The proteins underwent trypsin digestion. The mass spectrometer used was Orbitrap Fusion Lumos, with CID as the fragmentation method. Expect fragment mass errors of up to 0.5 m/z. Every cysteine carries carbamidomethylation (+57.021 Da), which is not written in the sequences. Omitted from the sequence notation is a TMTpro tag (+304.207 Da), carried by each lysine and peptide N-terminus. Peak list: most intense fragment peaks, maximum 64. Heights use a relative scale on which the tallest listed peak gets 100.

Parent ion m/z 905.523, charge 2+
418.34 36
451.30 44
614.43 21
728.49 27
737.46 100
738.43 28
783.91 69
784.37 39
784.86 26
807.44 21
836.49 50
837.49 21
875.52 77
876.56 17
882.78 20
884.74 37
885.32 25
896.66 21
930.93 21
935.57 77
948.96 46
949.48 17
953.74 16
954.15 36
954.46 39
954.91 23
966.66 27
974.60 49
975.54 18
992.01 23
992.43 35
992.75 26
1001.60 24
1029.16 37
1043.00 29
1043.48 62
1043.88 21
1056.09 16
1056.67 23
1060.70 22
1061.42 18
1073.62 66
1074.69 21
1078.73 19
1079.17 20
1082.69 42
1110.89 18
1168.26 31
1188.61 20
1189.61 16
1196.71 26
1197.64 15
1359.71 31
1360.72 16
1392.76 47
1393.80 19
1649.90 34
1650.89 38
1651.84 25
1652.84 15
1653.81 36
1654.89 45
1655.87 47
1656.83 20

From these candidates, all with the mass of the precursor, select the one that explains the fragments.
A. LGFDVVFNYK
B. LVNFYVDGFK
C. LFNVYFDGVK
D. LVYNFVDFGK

A, peptide LGFDVVFNYK.

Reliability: 99%
Peak identities: 418.34 [b1]; 451.30 [y1]; 614.43 [y2]; 728.49 [y3]; 737.46 [b4]; 738.43 [b4 isotope]; 836.49 [b5]; 837.49 [b5 isotope]; 875.52 [y4]; 876.56 [y4 isotope]; 896.66 [precursor-H2O²⁺]; 935.57 [b6]; 974.60 [y5]; 975.54 [y5 isotope]; 1056.67 [y6-NH3]; 1073.62 [y6]; 1074.69 [y6 isotope]; 1082.69 [b7]; 1188.61 [y7]; 1189.61 [y7 isotope]; 1196.71 [b8]; 1197.64 [b8 isotope]; 1359.71 [b9]; 1360.72 [b9 isotope]; 1392.76 [y9]; 1393.80 [y9 isotope]